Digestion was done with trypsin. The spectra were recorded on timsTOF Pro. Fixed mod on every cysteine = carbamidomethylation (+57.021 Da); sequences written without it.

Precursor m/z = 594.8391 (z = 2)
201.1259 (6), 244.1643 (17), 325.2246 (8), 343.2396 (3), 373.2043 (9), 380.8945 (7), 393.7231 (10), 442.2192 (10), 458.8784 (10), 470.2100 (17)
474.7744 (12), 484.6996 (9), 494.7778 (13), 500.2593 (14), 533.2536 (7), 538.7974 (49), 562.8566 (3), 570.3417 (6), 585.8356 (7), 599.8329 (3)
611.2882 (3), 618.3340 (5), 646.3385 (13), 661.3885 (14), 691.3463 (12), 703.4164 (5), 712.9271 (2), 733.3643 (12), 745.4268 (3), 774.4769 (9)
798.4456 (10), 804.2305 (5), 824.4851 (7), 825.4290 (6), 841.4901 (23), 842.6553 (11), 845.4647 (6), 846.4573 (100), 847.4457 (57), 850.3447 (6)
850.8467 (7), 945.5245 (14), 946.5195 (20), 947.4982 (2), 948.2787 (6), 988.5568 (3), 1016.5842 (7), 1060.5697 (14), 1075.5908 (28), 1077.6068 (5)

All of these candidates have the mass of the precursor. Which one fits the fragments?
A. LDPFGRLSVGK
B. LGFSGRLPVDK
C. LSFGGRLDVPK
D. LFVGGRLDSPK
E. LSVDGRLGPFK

It's C: LSFGGRLDVPK.

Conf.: high, 99%
Interpreted peaks:
* 244.16 = y2
* 343.24 = y3
* 841.49 = y8
* 988.56 = y9
* 494.78 = y9++
* 1075.59 = y10
* 201.13 = b2
* 618.33 = b6
* 846.46 = b8
* 945.52 = b9
* 325.22 = y3-H2O
* 585.84 = precursor-H2O++